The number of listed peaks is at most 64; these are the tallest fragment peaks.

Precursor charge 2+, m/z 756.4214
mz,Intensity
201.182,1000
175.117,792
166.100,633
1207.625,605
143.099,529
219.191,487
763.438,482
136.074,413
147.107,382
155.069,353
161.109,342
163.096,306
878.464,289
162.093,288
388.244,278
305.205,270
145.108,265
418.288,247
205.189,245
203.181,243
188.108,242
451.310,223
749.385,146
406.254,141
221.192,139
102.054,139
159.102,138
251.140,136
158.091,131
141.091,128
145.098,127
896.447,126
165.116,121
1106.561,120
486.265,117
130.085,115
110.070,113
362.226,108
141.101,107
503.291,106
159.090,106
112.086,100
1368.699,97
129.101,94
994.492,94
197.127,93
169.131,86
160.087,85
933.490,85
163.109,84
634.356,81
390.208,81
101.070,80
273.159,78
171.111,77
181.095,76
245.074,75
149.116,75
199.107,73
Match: [iTRAQ8plex]-TLDDFILGSAR
Assignment confidence: confident, 99%
Modifications: an iTRAQ 8-plex tag on the N-terminus; Molecular formula: C60[13C]7H110N17[15N]O21; Bonds covered: 7 of 10; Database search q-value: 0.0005; Observed mass: 1510.828 Da; Order not fixed by the main ion series: L2-D3, G8-A10
What each peak is: 112.086 = immonium R-NH3 | 158.091 = y1-NH3 | 175.117 = y1 | 390.208 = y4 | 406.254 = b1 | 486.265 = y5-NH3 | 503.291 = y5 | 634.356 = b3 | 749.385 = b4 | 763.438 = y7 | 878.464 = y8 | 896.447 = b5 | 1106.561 = y10

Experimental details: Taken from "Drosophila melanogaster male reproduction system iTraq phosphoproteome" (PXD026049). Organism of origin: Drosophila melanogaster. The sample: material: male reproductive system (testis, accessory gland, ejaculatory duct, ejaculatory bulb); extract: TiO2 phosphopeptide enrichment; mixed conditions: Wolbachia wMel-infected and uninfected males, 3 replicates each. Peptides were generated by digestion with trypsin. Instrument and fragmentation method: Q Exactive HF, HCD.